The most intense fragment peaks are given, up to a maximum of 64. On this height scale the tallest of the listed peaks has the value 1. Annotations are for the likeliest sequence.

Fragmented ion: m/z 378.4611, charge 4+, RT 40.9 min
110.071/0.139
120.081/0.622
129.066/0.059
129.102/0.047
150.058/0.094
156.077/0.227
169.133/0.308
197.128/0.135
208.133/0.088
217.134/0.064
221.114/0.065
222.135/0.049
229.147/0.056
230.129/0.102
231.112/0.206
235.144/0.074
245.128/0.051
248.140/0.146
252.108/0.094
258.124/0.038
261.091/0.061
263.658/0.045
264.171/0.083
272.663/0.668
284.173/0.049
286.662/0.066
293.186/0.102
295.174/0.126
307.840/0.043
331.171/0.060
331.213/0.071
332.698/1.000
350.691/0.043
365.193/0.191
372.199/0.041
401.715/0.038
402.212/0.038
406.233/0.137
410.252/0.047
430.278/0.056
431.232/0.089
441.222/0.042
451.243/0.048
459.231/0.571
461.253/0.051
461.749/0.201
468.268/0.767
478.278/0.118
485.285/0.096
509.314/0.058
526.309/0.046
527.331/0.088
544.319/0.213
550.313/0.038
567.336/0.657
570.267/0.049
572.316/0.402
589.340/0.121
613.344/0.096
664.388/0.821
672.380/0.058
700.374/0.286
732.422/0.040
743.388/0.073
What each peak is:
y1	156.077
y4	468.268
y5	567.336
y5²⁺	284.173
y6	664.388
y6²⁺	332.698
y6³⁺	222.135
y7²⁺	406.233
b3	331.171
b4	402.212
b5	459.231
b6	572.316
b6²⁺	286.662
b7	700.374
b7²⁺	350.691
y4-NH3	451.243
y5-NH3	550.313
y8-NH3²⁺	461.749
b5-H2O	441.222
b5-H2O²⁺	221.114
a6	544.319
a7	672.380
internal AG	129.066
internal PV-CO	169.133
internal PV	197.128
internal FP-CO	217.134
internal FP	245.128
internal SRAG	372.199
internal PVGR	410.252
Imm-H	110.071
Imm-F	120.081
Assignment: SSRAGLQFPVGRVH (99%)
Precursor mass error: -0.8 ppm
Explained intensity: 69%
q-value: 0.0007
Observed mass: 1509.815 Da
Residues the ladder does not order: S1-R3, G11-V13

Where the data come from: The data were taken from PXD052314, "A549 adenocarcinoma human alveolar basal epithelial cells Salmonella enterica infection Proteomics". Species listed for the study: Escherichia coli and Homo sapiens. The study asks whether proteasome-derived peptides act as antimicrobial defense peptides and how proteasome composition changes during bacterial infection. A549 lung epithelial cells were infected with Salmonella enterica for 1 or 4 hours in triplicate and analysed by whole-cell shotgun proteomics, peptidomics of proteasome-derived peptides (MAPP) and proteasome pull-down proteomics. Experimental condition: strain: A549; material: cells. Protease treatment was omitted before the peptides were measured. Setup: Orbitrap Exploris 480, HCD.